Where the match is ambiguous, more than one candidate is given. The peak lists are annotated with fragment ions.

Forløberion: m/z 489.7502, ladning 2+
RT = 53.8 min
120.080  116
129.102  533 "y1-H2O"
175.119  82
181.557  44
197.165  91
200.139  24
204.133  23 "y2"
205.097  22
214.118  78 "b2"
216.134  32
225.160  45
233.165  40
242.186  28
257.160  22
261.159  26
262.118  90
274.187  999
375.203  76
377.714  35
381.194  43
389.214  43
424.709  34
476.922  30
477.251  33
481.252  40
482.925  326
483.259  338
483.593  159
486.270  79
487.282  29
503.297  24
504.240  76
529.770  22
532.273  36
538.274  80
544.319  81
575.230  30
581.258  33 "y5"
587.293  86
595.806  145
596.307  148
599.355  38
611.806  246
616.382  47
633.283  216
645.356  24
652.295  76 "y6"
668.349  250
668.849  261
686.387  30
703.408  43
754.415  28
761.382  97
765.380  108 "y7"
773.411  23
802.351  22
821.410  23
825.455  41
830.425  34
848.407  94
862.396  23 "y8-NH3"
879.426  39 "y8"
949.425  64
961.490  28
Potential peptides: {"VNLAM[+31.9898]DVGK": "40%", "something unlisted": "60%"}

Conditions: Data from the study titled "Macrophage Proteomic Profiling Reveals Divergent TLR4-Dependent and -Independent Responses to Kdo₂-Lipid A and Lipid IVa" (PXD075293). Organism(s): Mus musculus. Digestion protease: trypsin. The instrument in this experiment was LTQ Orbitrap Elite; ions were fragmented by HCD.